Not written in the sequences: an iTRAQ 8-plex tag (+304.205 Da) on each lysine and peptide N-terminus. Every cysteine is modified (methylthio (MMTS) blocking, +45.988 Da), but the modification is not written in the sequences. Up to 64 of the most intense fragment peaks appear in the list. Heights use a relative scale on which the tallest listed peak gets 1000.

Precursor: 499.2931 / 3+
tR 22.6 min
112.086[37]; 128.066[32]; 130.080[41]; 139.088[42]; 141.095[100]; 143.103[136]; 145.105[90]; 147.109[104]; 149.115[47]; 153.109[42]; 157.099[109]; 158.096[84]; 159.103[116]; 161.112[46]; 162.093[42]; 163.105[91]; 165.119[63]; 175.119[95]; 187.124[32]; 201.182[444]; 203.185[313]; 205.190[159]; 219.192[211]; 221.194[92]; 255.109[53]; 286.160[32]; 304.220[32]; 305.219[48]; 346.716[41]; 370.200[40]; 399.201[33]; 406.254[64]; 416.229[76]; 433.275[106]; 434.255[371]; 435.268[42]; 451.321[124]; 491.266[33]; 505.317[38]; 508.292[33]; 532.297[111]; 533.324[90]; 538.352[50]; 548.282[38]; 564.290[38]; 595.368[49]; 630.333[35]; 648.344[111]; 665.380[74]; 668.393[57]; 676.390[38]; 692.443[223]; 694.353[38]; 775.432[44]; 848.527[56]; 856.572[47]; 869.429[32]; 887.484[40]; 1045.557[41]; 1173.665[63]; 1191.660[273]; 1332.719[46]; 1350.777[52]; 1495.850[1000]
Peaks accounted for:
R-NH3 immonium	112.09
y4++	346.72
a1+	406.25
b1+	434.26
y1+	451.32
b2+	533.32
y2+	538.35
y3+	595.37
b3-H2O+	630.33
b3+	648.34
y5+	848.53
b7+	1045.56
Top hit: EVDRPGSK - confident, 99%
Calculated monoisotopic mass: 1494.8616 Da
Precursor mass error: -2.7 ppm
Intensity explained: 17%
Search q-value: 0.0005
Protein's organism: Homo sapiens
Observed mass: 1494.857 Da

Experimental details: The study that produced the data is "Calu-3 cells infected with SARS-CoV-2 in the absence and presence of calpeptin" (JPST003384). Sample: Homo sapiens. Recorded for this sample: strain: Calu-3; material: cells. Peptides were produced with trypsin as the protease. The mass spectrometer was TripleTOF 5600.